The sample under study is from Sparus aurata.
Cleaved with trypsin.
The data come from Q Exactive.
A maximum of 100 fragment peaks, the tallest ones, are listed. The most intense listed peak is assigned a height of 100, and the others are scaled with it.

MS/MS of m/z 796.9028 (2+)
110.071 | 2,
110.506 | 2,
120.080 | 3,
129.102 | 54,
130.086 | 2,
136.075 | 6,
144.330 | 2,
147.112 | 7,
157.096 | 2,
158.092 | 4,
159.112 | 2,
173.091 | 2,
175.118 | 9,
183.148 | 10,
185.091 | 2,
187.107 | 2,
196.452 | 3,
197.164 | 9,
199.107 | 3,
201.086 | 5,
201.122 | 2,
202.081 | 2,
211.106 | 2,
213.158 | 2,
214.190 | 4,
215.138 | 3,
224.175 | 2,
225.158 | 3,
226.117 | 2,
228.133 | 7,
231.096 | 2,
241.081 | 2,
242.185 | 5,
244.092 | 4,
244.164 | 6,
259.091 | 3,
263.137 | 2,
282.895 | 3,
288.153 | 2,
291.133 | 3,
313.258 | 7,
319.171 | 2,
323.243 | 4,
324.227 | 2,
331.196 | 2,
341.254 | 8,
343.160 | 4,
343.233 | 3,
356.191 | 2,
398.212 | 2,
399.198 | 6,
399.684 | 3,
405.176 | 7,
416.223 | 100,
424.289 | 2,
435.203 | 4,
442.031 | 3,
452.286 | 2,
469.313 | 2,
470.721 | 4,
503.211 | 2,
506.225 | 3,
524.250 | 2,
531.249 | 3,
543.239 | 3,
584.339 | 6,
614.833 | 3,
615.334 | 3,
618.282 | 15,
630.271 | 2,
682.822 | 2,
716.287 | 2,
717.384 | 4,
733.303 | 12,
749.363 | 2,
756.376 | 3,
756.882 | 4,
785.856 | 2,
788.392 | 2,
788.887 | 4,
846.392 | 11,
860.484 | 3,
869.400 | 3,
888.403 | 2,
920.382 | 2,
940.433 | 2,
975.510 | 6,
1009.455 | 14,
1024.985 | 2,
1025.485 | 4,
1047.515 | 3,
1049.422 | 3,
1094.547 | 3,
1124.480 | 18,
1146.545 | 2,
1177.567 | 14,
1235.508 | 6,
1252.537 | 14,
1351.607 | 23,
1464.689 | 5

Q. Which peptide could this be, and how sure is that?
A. KIVQDYLDSDPSGR [confident, 99%]

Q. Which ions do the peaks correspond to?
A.
ion	m/z
y(4)	416.223
y(12)	1351.607
y(10)	1124.480
y(6)	618.282
y(9)	1009.455
b(10)	1177.567
y(11)	1252.537
y(7)	733.303
y(8)	846.392
y(1)	175.118
b(3)	341.254
int VQ	228.133
a(3)	313.258
b(5)	584.339
y(11)-NH3	1235.508
y(4)-NH3	399.198
b(8)	975.510
imm. Y	136.075
b(2)	242.185
y(13)	1464.689
b(3)-H2O	323.243
int VQD	343.160
int QD	244.092
y(1)-NH3	158.092
a(2)	214.190
b(2)-NH3	225.158
b(7)	860.484
y(5)	531.249
int VQDY	506.225
b(3)-NH3	324.227
b(4)	469.313
int PS	185.091
b(4)-NH3	452.286
int PS-CO	157.096
b(2)-H2O	224.175
y(3)	319.171
y(4)-H2O	398.212
int IV	213.158
y(7)-NH3	716.287

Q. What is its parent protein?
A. Scinderin like a (scinla, A0A671V506), residues 665 to 678.

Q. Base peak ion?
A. Identity of m/z 416.223: y(4) - the last 4 residues (PSGR), charge 1+.

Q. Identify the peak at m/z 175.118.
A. At m/z 175.118: y(1), corresponding to the last residue (R), charge 1+.

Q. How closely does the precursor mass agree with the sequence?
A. With a calculated m/z of 796.8994, the error comes to +4.3 ppm.